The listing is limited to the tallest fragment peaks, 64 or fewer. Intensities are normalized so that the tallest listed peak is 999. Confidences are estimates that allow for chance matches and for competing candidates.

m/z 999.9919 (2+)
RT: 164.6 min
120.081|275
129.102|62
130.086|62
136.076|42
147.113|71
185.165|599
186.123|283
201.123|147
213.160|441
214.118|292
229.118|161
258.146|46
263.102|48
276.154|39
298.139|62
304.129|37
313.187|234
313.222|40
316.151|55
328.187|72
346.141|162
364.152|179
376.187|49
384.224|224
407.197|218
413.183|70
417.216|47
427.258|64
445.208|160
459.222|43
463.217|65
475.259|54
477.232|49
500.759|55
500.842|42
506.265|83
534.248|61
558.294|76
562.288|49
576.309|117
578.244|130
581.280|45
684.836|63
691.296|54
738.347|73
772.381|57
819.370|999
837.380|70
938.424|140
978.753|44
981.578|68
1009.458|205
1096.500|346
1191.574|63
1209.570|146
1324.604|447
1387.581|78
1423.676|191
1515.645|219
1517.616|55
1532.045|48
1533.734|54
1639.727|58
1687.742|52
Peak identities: 120.081 is imm F; 129.102 is y1-H2O; 130.086 is y1-NH3; 147.113 is y1; 185.165 is a2; 201.123 is int(TV); 213.160 is b2; 229.118 is int(DL); 258.146 is y2-H2O; 263.102 is int(FD); 276.154 is y2; 298.139 is int(DTV-H2O); 304.129 is int(TW(ox)); 316.151 is int(DTV); 328.187 is int(VDL); 346.141 is int(FDT-H2O); 364.152 is int(FDT); 376.187 is int(IFD); 407.197 is y3; 463.217 is int(FDTV); 475.259 is b4; 477.232 is int(IFDT); 506.265 is y4; 558.294 is b5-H2O; 576.309 is b5; 772.381 is b7-H2O; 819.370 is y6-H2O; 837.380 is y6; 938.424 is y7; 1009.458 is y8; 1096.500 is y9; 1191.574 is y10-H2O; 1209.570 is y10; 1324.604 is y11; 1423.676 is y12; 1639.727 is y14
Match: VIFDTVDLSATW(ox)EVMEK
How sure: leaning, 65%
Close rivals: VIFDTVDLSATWEVM(ox)EK - doubtful, 30%
Positional isomers that this scan does not fully resolve.
Protein: Aldo-keto reductase family 1 member C4 (AKR1C4, P17516)
Protein positions: 137-153
Protein's organism: Homo sapiens
Observed mass: 1997.969 Da

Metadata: Species of origin: Homo sapiens. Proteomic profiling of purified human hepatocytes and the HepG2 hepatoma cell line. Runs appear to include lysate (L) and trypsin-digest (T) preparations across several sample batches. Sample details: method: Q Exactive, LC-MS/MS. Proteins were cut into peptides with trypsin. Fragmentation type: HCD.